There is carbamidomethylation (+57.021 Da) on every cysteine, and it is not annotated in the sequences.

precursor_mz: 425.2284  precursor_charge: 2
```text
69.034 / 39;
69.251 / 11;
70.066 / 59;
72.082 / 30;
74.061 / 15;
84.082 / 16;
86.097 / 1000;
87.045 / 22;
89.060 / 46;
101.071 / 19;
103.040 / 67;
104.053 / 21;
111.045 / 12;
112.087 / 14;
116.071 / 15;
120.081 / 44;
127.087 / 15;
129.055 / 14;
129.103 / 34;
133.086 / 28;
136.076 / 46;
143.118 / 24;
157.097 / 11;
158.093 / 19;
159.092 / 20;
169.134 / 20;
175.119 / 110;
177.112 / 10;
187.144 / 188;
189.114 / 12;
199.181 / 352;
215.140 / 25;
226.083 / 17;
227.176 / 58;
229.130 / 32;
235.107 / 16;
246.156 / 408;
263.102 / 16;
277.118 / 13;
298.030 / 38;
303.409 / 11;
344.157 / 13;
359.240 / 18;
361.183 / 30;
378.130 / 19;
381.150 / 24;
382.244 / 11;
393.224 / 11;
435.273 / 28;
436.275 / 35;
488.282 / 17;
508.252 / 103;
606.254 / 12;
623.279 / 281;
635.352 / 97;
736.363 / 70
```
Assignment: LLDFDAR (firm)
Modified residues: none; Elemental formula: C38H60N10O12; Calculated mass: 848.4392 Da; Mass error: +3.6 ppm; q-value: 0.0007; Protein match: Molybdopterin-synthase adenylyltransferase (moeB, A0A0S4KXU1); Residues: 223-229; Organism: Candidatus Nitrospira; Neutral mass: 848.442 Da; Residues the ladder does not order: none
Fragment matches: imm(L/I) = 86.097, imm(R-NH3) = 112.087, imm(F) = 120.081, y1-NH3 = 158.093, y1 = 175.119, a2 = 199.181, b2 = 227.176, y2-NH3 = 229.130, int. DF-CO = 235.107, y2 = 246.156, int. DF = 263.102, y3-NH3 = 344.157, y3 = 361.183, int. DFD = 378.130, y4 = 508.252, y5-NH3 = 606.254, y5 = 623.279, y6 = 736.363

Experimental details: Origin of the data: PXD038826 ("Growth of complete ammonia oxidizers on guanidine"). Organism: Candidatus Nitrospira inopinata. Digestion protease: trypsin. Note that the data were acquired on Q Exactive HF with HCD fragmentation.